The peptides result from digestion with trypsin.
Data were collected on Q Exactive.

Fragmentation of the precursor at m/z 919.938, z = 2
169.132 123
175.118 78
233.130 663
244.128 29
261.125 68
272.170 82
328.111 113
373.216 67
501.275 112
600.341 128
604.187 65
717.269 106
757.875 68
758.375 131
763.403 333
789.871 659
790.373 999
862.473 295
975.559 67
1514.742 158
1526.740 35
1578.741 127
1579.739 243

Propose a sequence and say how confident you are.
#1 M(+15.99)IPDDM(+15.99)EIVYVQTPR [firm]

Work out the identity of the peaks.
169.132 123 ?
175.118 78 y1
233.130 663 a2
244.128 29 ?
261.125 68 b2
272.170 82 y2
328.111 113 internal-PDD
373.216 67 y3
501.275 112 y4
600.341 128 y5
604.187 65 internal-PDDM(+15.99)E
717.269 106 internal-PDDM(+15.99)EI
757.875 68 y13-CH4SO++
758.375 131 ?
763.403 333 y6
789.871 659 y13++
790.373 999 y13++ 13C
862.473 295 y7
975.559 67 y8
1514.742 158 y13-CH4SO
1526.740 35 ?
1578.741 127 y13
1579.739 243 ?

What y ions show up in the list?
y1, y2, y3, y4, y5, y6, y7, y8 and y13.

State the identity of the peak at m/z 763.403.
Ion: y6. m/z: 763.403. Corresponds to the last 6 residues (YVQTPR), charge 1+.